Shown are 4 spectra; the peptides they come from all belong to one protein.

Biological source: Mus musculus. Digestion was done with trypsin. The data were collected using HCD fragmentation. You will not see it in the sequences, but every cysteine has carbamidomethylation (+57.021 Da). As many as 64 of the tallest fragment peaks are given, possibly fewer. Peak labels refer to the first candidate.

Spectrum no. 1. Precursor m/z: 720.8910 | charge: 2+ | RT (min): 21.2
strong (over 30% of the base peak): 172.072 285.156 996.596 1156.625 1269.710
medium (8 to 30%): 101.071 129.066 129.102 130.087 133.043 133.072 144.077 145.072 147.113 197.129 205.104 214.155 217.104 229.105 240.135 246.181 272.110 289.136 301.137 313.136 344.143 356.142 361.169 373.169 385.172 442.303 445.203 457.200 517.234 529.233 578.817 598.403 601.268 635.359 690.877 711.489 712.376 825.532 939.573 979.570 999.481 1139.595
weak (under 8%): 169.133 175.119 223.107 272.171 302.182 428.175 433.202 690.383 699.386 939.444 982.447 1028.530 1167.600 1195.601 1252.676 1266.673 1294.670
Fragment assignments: {"y1 +K": 147.11, "y2 +V": 246.18, "y4 +PV": 442.30, "y5 +R": 598.40, "y6 +I": 711.49, "y7 +N": 825.53, "y8 +N": 939.57, "y9 +G": 996.60, "y10 +C": 1156.63, "y10++": 578.82, "y11 +L": 1269.71, "y11++": 635.36, "b1 +(carb)-Q": 172.07, "b2 +L": 285.16, "b8": 999.48, "b10 +PV": 1195.60, "b11 +V": 1294.67, "y1-H2O": 129.10, "y1-NH3": 130.09, "y9-NH3": 979.57, "y10-NH3": 1139.60, "y11-NH3": 1252.68, "b8-NH3": 982.45, "a1": 144.08, "a10": 1167.60, "a11": 1266.67, "p-NH3++": 712.38, "int(PV-CO)": 169.13, "int(PV)": 197.13, "immonium Q": 101.07, "immonium C(cam)": 133.04}
Candidate peptides:
1. (carb)-QLCGNNIRPVVK | 90%

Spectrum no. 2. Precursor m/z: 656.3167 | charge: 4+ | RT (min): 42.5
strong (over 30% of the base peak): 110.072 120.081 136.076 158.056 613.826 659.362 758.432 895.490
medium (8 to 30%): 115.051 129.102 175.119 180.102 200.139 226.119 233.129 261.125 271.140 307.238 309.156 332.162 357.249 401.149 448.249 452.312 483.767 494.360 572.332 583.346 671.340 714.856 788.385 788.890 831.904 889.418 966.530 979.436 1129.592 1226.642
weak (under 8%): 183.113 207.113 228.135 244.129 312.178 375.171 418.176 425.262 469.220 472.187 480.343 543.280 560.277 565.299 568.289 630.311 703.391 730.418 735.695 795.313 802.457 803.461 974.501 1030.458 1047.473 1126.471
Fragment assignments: {"y1 +R": 175.12, "y2 +H": 312.18, "y3 +L": 425.26, "y4 +F": 572.33, "y5 +S": 659.36, "y6 +V": 758.43, "y7 +H": 895.49, "y7++": 448.25, "y8 +A": 966.53, "y8++": 483.77, "y9 +Y": 1129.59, "y9++": 565.30, "y10 +P": 1226.64, "y10++": 613.83, "y11++ +D": 671.34, "y12++ +S": 714.86, "y13++ +F": 788.39, "y14++ +S": 831.90, "y15++ +D": 889.42, "y19+++": 735.70, "b1 +(carb)-N": 158.06, "b2 +L": 271.14, "b3 +M(ox)": 418.18, "b9": 1047.47, "b3-NH3": 401.15, "b4-NH3": 472.19, "b9-NH3": 1030.46, "int(DK)": 244.13, "int(LM(ox))": 261.13, "int(LM(ox)A)": 332.16, "int(PYAH)": 469.22, "int(PYAHV)": 568.29, "immonium H": 110.07, "immonium F": 120.08, "immonium Y": 136.08, "y13++ 13C": 788.89}
Candidate peptides:
1. (carb)-NLM(ox)ALDKDSFSDPYAHVSFLHR | 85%
2. another sequence or form | 15%

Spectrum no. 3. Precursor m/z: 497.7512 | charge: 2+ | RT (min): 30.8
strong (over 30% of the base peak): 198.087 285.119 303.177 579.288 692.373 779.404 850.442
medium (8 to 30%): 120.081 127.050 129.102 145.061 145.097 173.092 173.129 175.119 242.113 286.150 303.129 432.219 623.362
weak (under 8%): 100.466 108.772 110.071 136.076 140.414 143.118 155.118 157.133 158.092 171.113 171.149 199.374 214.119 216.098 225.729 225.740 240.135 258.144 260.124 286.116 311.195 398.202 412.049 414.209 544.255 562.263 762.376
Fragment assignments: {"y1 +R": 175.12, "y2 +Q": 303.18, "y3 +E": 432.22, "y4 +F": 579.29, "y5 +L": 692.37, "y6 +S": 779.40, "y7 +A": 850.44, "b1 +(carb)-T": 145.06, "b2 +A": 216.10, "b3 +S": 303.13, "y1-NH3": 158.09, "y2-NH3": 286.15, "y3-H2O": 414.21, "y4-NH3": 562.26, "y6-NH3": 762.38, "b2-H2O": 198.09, "b3-H2O": 285.12, "b4-H2O": 398.20, "immonium F": 120.08}
Candidate peptides:
1. (carb)-TASLFEQR | 90%

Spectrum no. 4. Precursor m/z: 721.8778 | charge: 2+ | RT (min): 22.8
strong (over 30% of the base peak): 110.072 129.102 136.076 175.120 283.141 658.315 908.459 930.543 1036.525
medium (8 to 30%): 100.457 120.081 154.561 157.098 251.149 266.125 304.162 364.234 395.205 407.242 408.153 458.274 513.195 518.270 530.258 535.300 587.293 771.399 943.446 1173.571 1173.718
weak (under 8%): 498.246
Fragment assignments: {"y1 +R": 175.12, "y2 +E": 304.16, "y4 +PE": 530.26, "y6 +GA": 658.32, "y7 +L": 771.40, "y8 +H": 908.46, "y9 +Q": 1036.53, "y10 +H": 1173.57, "y10++": 587.29, "b1 +(carb)-I": 157.10, "b3 +LH": 407.24, "b4 +Q": 535.30, "b4-NH3": 518.27, "a1": 129.10, "int(LH)": 251.15, "int(HQ)": 266.13, "immonium H": 110.07}
Candidate peptides:
1. (carb)-ILHQHLGAPEER | 90%

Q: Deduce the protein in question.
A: Myoferlin (Myof, Q69ZN7).